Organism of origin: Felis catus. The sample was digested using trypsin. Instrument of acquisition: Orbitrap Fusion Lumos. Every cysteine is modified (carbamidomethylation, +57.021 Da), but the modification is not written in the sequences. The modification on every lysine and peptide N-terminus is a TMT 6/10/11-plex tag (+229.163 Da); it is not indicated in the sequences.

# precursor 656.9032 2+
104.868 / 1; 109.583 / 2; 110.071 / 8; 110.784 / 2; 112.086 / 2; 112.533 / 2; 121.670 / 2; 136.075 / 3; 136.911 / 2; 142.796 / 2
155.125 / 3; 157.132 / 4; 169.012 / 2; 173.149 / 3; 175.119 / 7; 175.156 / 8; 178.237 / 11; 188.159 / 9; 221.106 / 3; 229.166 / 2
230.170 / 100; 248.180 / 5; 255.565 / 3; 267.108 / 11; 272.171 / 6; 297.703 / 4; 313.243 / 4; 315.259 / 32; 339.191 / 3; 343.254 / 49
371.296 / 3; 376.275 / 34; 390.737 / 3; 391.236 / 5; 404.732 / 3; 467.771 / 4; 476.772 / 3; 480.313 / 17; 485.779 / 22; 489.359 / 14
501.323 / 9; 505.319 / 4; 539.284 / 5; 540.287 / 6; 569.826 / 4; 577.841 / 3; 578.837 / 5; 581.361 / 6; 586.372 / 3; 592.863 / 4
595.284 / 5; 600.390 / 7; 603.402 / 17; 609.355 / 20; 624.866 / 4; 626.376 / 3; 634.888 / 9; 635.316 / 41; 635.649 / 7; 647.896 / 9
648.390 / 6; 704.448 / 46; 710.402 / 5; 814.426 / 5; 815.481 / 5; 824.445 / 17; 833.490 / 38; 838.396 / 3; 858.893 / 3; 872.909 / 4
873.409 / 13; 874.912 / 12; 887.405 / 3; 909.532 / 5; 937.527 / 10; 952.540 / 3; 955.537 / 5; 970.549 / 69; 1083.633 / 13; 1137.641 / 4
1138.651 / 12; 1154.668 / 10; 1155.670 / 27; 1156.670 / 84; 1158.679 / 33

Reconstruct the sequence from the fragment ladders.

Precursor record: m/z 656.9032 | charge 2+ | neutral mass 1311.792 Da.

For the y series, read from the C-terminus and start from water plus a proton (19.018):
y1 376.275: +357.257 = K(+229.16)
y2 489.359: +113.084 = L/I
y3 603.402: +114.043 = N
y4 704.448: +101.046 = T
y5 833.490: +129.042 = E
y6 970.549: +137.059 = H
MH+ exceeds the last y ion by 342.25, corresponding to L/I with the terminal +229.16

The b series goes from the N-terminus, and its starting value is a proton (1.007):
b1 343.254: +342.247 = L/I with the terminal +229.16
b2 480.313: +137.059 = H
b3 609.355: +129.042 = E
b4 710.402: +101.047 = T
b5 824.445: +114.043 = N
b6 937.527: +113.082 = L/I
Difference between MH+ less water and the last b ion: 357.26 = K(+229.16)

The spectrum matches IHETNLK, whose calculated mass is 1311.792 Da. The masses do not tell L from I, so that choice is not read from the ladders.

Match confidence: high
Fragment matches:
230.170	cleaved tag
970.549	y6
343.254	b1
704.448	y4
833.490	y5
376.275	y1
315.259	a1
485.779	y6^2
609.355	b3
480.313	b2
824.445	b5
603.402	y3
489.359	y2
267.108	int(HE)
937.527	b6
647.896	precursor-18^2
110.071	imm. H
581.361	a3
648.390	precursor-17^2
909.532	a6
815.481	y5-18
710.402	b4
952.540	y6-18
586.372	y3-17
476.772	y6-18^2